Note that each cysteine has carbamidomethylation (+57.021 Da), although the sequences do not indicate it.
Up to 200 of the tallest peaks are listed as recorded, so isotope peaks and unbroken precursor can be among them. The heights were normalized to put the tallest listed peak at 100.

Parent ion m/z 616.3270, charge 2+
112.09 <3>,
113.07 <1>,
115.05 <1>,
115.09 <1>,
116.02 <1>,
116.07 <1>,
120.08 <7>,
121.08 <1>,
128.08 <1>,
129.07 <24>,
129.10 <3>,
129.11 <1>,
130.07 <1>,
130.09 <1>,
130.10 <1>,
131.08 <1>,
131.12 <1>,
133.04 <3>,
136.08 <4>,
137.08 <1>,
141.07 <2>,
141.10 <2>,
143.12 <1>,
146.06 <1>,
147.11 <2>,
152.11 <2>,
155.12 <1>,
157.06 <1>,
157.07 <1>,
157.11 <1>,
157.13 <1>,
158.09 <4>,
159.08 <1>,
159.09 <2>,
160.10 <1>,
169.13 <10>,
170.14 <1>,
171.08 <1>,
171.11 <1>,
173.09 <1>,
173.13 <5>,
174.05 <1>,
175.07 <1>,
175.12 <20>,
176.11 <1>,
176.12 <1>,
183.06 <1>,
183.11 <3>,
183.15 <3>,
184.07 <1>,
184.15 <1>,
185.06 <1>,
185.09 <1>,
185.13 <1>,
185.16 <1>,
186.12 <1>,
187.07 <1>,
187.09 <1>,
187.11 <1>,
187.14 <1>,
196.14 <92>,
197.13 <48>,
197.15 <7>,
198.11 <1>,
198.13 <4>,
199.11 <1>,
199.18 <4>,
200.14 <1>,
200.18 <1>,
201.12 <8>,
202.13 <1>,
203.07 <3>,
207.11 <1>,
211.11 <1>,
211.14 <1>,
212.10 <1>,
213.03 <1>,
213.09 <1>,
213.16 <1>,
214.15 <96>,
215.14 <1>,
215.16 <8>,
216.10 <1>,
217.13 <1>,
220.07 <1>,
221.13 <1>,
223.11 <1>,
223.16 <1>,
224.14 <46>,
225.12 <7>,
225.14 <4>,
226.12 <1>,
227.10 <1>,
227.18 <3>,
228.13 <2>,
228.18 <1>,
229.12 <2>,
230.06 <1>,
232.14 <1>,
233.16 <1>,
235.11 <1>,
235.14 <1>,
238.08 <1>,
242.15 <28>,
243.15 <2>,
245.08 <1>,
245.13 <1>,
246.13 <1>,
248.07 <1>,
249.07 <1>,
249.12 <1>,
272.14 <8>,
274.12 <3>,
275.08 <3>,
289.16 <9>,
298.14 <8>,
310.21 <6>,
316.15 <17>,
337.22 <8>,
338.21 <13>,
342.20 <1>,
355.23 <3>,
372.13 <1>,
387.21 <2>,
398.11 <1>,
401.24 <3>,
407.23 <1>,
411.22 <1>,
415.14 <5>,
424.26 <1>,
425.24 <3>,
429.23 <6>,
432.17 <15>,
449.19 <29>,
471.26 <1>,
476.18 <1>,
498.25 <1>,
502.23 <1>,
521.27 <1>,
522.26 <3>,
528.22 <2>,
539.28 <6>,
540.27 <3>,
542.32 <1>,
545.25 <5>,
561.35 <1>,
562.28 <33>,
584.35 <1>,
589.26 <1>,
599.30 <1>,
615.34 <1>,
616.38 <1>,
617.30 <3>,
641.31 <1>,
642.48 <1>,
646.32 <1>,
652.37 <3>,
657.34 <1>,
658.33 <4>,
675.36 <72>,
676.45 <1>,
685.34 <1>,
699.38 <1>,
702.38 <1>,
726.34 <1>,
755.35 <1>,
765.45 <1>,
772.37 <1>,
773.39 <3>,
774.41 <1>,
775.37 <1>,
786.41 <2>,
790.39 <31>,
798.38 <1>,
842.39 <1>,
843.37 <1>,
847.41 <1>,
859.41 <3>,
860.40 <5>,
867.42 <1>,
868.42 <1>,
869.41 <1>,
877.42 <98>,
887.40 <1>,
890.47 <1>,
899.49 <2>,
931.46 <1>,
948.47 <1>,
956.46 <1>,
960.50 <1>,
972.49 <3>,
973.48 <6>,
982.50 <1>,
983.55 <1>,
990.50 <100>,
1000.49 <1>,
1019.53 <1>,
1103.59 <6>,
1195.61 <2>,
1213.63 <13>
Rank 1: QIISDLLCNR (0.99)
Mods: only the fixed ones | Calculated monoisotopic mass: 1230.6391 Da | Mass error: +0.3 ppm | Matched intensity: 70%
Peak annotations: 175.12 is y1, 289.16 is y2, 449.19 is y3, 562.28 is y4, 675.36 is y5, 790.39 is y6, 877.42 is y7, 990.50 is y8, 1103.59 is y9, 242.15 is b2, 355.23 is b3, 157.11 is y1-18, 158.09 is y1-17, 272.14 is y2-17, 432.17 is y3-17, 545.25 is y4-17, 658.33 is y5-17, 772.37 is y6-18, 859.41 is y7-18, 860.40 is y7-17, 972.49 is y8-18, 973.48 is y8-17, 224.14 is b2-18, 225.12 is b2-17, 337.22 is b3-18, 338.21 is b3-17, 424.26 is b4-18, 425.24 is b4-17, 539.28 is b5-18, 652.37 is b6-18, 765.45 is b7-18, 214.15 is a2, 173.13 is internal-IS-28, 175.07 is internal-SD-28, 183.11 is internal-IS-18, 185.06 is internal-SD-18, 199.18 is internal-II-28, 201.12 is internal-IS, 203.07 is internal-SD, 227.18 is internal-II, 229.12 is internal-DL, 246.13 is internal-LC-28, 274.12 is internal-LC, 275.08 is internal-CN, 298.14 is internal-ISD-18, 316.15 is internal-ISD, 342.20 is internal-DLL, 387.21 is internal-LLC, 429.23 is internal-IISD, 502.23 is internal-DLLC, 112.09 is imm. R-17, 129.11 is imm. R, 133.04 is imm. C(cam), 176.12 is y1+i, 200.18 is internal-II-28+i, 202.13 is internal-IS+i, 215.16 is a2+i, 225.14 is b2-18+i, 226.12 is b2-17+i, 228.18 is internal-II+i, 243.15 is b2+i

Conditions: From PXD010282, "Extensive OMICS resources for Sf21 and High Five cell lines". The study's record names Spodoptera frugiperda and Trichoplusia ni. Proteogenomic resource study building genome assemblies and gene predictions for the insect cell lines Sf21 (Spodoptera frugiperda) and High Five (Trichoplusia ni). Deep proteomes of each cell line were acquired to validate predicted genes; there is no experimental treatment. Sample conditions: strain: Sf21; material: cells; extract: tryptic peptides, high pH reversed-phase prefractionated; method: MaxQuant Andromeda peak list, HCD FTMS. Digested with trypsin. Processing: isotope clusters collapsed and converted to charge 1; other peaks left as measured.